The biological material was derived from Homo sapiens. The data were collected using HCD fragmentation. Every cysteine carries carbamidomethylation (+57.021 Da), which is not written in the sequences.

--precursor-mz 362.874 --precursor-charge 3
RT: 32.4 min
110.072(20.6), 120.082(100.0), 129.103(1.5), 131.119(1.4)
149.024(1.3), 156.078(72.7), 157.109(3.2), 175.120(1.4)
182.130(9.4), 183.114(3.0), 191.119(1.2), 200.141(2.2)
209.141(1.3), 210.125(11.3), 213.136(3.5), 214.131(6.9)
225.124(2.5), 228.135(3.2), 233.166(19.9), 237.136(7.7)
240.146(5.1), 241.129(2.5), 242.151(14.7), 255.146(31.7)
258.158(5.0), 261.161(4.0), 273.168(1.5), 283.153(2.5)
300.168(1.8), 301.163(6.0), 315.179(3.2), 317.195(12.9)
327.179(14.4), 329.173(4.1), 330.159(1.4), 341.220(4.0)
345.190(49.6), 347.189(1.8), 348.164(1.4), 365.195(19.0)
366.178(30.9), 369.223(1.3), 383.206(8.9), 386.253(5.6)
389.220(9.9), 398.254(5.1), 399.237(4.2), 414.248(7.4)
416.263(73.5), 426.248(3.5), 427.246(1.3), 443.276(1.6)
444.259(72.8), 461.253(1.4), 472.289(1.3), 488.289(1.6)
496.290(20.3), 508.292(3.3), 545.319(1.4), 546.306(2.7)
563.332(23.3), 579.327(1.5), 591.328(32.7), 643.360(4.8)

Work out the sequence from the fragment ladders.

The 3+ precursor at m/z 362.874 corresponds to a neutral mass of 1085.600 Da.

Stepping through the y ions from the C-terminus, beginning from water plus a proton (19.018):
y1 156.078: +137.060 = H
y2 255.146: +99.068 = V
y3 383.206: +128.060 = Q
y4 496.290: +113.084 = L/I
y5 643.360: +147.070 = F
From: last y ion; to: whole peptide (MH+); difference: 443.25 = a gap that this step does not resolve

Start at 1.007 (a proton) and follow the b series from the N-terminus:
b2 258.158: +257.151 = maybe E + K, or R + T; order not shown
b3 345.190: +87.032 = S
b4 444.259: +99.069 = V
b5 591.328: +147.069 = F

What the steps support is <257.151>SVFLQVH; they leave the rest open. L stands for leucine or isoleucine, which have the same mass.

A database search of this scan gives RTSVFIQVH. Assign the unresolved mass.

RT weighs 257.149, for the gap of 257.151.
The peptide's calculated mass is 1085.598 Da.

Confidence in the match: 99%
Fragment assignments: 110.07: imm H | 120.08: imm F | 156.08: y1+ | 200.14: internal-QV-CO | 228.14: internal-QV | 233.17: internal-FI-CO | 237.14: y2-H2O+ | 240.15: b2-H2O+ | 241.13: b2-NH3+ | 242.15: internal-IQ | 255.15: y2+ | 258.16: b2+ | 261.16: internal-FI | 317.20: a3+ | 327.18: b3-H2O+ | 341.22: internal-IQV | 345.19: b3+ | 365.20: y3-H2O+ | 366.18: y3-NH3+ | 383.21: y3+ | 389.22: internal-FIQ | 416.26: a4+ | 426.25: b4-H2O+ | 444.26: b4+ | 488.29: internal-VFIQ | 496.29: y4+ | 563.33: a5+ | 591.33: b5+ | 643.36: y5+